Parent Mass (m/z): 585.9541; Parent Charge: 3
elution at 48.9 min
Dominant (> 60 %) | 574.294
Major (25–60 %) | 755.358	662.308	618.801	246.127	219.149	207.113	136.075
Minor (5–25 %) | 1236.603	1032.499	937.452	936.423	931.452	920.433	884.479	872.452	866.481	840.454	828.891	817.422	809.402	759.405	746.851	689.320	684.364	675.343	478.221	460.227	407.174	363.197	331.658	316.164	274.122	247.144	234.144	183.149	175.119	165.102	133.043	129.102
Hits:
* VFC[Carbamidomethyl]IGFTNKDPQSSR, confident
PTMs: carbamidomethylation on C3 | Molecular formula: C76H118N22O24S | Monoisotopic mass: 1754.8410 Da | Precursor mass error: -0.3 ppm | Explained intensity: 53% | Cleavages seen: 10 of 14 | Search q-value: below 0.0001 | Taxon: Nasonia vitripennis | Measured neutral mass: 1754.840 Da | Order not fixed by the main ion series: G5-F6, P11-S14
Peak labels:
175.12 → y(1)
574.29 → y(5)
689.32 → y(6)
817.42 → y(7)
931.45 → y(8)
1032.50 → y(9)
1236.60 → y(11)
618.80 → y(11)^2+
675.34 → y(12)^2+
755.36 → y(13)^2+
828.89 → y(14)^2+
247.14 → b(2)
407.17 → b(3)
746.85 → y(13)-NH3^2+
219.15 → a(2)
246.13 → int C[Carbamidomethyl]I-CO
274.12 → int C[Carbamidomethyl]I
133.04 → Imm-C(cam)

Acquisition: Species: Nasonia vitripennis. enzyme=trypsin. What were the spectra measured on? Q Exactive HF.